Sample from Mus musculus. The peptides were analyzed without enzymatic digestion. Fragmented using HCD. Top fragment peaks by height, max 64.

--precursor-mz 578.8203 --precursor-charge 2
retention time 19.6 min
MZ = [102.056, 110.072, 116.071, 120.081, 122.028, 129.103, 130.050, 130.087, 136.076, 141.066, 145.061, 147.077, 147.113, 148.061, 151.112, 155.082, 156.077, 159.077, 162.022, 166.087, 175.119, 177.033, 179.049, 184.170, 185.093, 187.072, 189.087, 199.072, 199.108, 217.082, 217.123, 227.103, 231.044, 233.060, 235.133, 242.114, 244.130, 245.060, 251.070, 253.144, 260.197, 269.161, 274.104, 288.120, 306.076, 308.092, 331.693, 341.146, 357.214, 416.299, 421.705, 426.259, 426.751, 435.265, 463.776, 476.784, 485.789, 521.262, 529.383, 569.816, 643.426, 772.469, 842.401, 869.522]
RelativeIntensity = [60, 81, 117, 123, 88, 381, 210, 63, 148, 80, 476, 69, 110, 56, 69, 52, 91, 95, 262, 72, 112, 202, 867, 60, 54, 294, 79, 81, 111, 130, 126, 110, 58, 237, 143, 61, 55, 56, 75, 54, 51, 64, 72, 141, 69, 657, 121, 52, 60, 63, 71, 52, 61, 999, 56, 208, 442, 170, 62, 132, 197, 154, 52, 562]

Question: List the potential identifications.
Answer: ADTPENLRLK (99%)

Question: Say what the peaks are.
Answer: 147.113 y1; 260.197 y2; 416.299 y3; 529.383 y4; 643.426 y5; 772.469 y6; 869.522 y7; 435.265 y7++; 485.789 y8++; 187.072 b2; 288.120 b3; 129.103 y1-H2O; 130.087 y1-NH3; 426.259 y7-H2O++; 426.751 y7-NH3++; 476.784 y8-H2O++; 159.077 a2; 569.816 parent-H2O++; 341.146 internal PEN; 102.056 immonium E

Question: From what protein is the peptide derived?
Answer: LIM zinc-binding domain-containing Nebulette (Nebl, Q9DC07), residues 66 to 75 (other genes whose proteins hold it: 1).

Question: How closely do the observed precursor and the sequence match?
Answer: A theoretical m/z of 578.8197 puts the error at +1.1 ppm.

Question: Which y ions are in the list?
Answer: y1, y2, y3, y4, y5, y6, y7 and y8.

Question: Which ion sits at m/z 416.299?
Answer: mz=416.299; ion=y3; description=the last 3 residues (RLK), charge 1+